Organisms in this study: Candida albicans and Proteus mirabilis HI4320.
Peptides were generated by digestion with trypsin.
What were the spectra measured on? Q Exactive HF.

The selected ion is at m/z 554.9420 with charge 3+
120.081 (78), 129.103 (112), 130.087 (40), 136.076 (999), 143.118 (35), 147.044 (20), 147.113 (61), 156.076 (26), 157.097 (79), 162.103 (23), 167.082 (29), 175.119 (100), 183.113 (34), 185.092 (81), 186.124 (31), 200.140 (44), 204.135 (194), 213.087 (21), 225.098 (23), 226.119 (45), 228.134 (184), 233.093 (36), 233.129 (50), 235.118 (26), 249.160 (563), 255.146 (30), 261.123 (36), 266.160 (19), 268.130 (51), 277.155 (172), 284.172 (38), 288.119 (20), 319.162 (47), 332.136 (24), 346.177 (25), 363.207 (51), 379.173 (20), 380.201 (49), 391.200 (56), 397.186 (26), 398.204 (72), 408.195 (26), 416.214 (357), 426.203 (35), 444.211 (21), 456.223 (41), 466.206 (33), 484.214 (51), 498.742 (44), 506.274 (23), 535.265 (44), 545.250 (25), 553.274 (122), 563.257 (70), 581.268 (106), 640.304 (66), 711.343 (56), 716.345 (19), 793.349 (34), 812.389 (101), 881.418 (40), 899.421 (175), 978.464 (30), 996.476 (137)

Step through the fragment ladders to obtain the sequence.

The 3+ precursor ion, m/z 554.9420, has neutral mass 1661.804 Da.

y-ion series, C-terminus onward, starting at 19.018 (water plus a proton):
y1 147.113: +128.095 = K
y2 204.135: +57.022 = G
y3 319.162: +115.027 = possibly D
y4 416.214: +97.052 = P
y5 553.274: +137.060 = H
y6 640.304: +87.030 = S
y7 711.343: +71.039 = A
y8 812.389: +101.046 = T
y9 899.421: +87.032 = S
y10 996.476: +97.055 = P
What remains between the final y ion and the whole peptide (MH+)? 666.34 = a gap, left open

We read the b series from the N-terminus, starting from a proton (1.007):
b? 228.134: +227.127 = a gap that could be A + R, or L/I + N, or Q + V
b? 391.200: +163.066 = Y

Between the cleavages of b 391.200 and y 996.476, by the precursor mass: 276.14 = a gap that could be L/I + Y

That gives <227.127>Y<276.14>PSTASHP<115.027>GK; these steps do not settle the rest.

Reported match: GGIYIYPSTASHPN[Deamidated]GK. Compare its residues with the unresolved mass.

The gap of 227.127 is GGI, calculated 227.127.
The gap of 276.14 is IY, calculated 276.147.
The gap of 115.027 is N[Deamidated], calculated 115.027.
Its calculated mass is 1661.805 Da, and the precursor gives 1661.804.

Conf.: 99%
Labelled peaks: 136.076 imm. Y, 249.160 int(IY-CO), 416.214 y4+, 204.135 y2+, 228.134 b3+, 899.421 y9+, 277.155 int(IY), 996.476 y10+, 553.274 y5+, 129.103 y1-H2O+, 581.268 int(PSTASH), 812.389 y8+, 185.092 int(PS), 157.097 int(PS-CO), 398.204 y4-H2O+, 640.304 y6+, 147.113 y1+, 711.343 y7+, 391.200 b4+, 233.129 int(YP-CO), 319.162 y3+, 498.742 y10++, 200.140 a3+, 130.087 y1-NH3+, 881.418 y9-H2O+, 261.123 int(YP), 186.124 y2-H2O+, 978.464 y10-H2O+, 167.082 int(PS-H2O), 397.186 int(TASH), 235.118 int(HP), 225.098 int(SH), 444.211 int(PSTAS), 213.087 int(PN[Deamidated])